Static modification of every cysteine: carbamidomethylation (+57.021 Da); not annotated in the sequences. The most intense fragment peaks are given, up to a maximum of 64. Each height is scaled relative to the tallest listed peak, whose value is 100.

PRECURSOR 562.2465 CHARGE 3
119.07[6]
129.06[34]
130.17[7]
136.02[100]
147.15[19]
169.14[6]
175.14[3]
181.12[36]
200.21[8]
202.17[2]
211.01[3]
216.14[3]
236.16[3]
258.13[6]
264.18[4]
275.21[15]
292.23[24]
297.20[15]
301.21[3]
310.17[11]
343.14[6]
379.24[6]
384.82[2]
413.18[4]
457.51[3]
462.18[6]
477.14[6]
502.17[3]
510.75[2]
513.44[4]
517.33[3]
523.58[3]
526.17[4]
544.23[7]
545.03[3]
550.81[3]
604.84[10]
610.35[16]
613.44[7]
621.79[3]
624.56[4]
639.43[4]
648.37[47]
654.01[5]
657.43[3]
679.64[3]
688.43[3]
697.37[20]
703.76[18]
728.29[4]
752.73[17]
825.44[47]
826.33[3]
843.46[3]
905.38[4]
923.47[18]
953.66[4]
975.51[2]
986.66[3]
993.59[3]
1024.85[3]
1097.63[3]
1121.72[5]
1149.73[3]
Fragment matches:
m/z 147.15: y1 +K
m/z 310.17: y2 +Y
m/z 544.23: y4 +SF
m/z 923.47: y7 +PDS[Phospho]
m/z 462.18: y7^2
m/z 610.35: y10^2 +PAK
m/z 654.01: y11^2 +S
m/z 697.37: y12^2 +S
m/z 379.24: b3 +YQS
m/z 129.06: y1-18
m/z 613.44: y5-98
m/z 728.29: y6-98
m/z 825.44: y7-98
m/z 413.18: y7-98^2
m/z 1121.72: y10-98
m/z 604.84: y11-98^2
m/z 648.37: y12-98^2
m/z 275.21: b2-17
m/z 639.43: b12-98^2
m/z 264.18: a2
m/z 292.23: b2 or y2-18
m/z 752.73: y13-18^2 or y13-17^2
m/z 136.02: immonium Y
m/z 545.03: y4 iso1
Ranked matches:
#1 YQSSPAKPDS[Phospho]SFYK [more likely than not]
#2 YQSSPAKPDSS[Phospho]FYK [less likely]
Same sequence; the site is what is uncertain.

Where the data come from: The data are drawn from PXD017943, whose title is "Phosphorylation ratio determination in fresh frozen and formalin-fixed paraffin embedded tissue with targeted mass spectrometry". Species: Homo sapiens. The sample: material: fresh frozen brain tissue; clinical group: glioblastoma multiforme. These spectra were measured on Orbitrap Fusion Lumos. MS2 resolution: low (0.5 m/z tolerance).